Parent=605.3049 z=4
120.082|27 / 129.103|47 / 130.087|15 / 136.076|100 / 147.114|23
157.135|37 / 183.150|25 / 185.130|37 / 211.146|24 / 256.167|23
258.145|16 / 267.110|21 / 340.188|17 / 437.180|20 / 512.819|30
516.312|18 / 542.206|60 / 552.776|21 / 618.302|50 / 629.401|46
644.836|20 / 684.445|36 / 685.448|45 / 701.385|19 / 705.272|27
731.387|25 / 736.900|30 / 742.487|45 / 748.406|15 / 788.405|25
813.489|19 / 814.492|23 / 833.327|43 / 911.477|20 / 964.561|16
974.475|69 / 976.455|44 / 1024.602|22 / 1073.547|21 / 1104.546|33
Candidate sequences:
- HETC(pam)YQIALAIKDEVEDLEK [fair, 75%]
Observed mass: 2417.190 Da
Fragment assignments:
120.082|27 [?] / 129.103|47 [y1-H2O] / 130.087|15 [y1-NH3] / 136.076|100 [immonium Y] / 147.114|23 [y1]
157.135|37 [?] / 183.150|25 [?] / 185.130|37 [?] / 211.146|24 [?] / 256.167|23 [internal ALA]
258.145|16 [y2-H2O] / 267.110|21 [b2] / 340.188|17 [?] / 437.180|20 [?] / 512.819|30 [?]
516.312|18 [?] / 542.206|60 [b4] / 552.776|21 [y9 2+] / 618.302|50 [?] / 629.401|46 [?]
644.836|20 [y11 2+] / 684.445|36 [?] / 685.448|45 [?] / 701.385|19 [y12 2+] / 705.272|27 [b5]
731.387|25 [?] / 736.900|30 [y13 2+] / 742.487|45 [?] / 748.406|15 [?] / 788.405|25 [?]
813.489|19 [?] / 814.492|23 [?] / 833.327|43 [b6] / 911.477|20 [?] / 964.561|16 [?]
974.475|69 [?] / 976.455|44 [y8] / 1024.602|22 [?] / 1073.547|21 [?] / 1104.546|33 [y9]

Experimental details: Biological source: Arabidopsis thaliana. Sample details: strain: Col-0; genotype: wild type; material: seedlings (cotyledons); treatment: lincomycin; time: 6 days after sowing; extract: soluble protein fraction. The enzyme used for digestion was trypsin. Mass spectrometer: Q Exactive.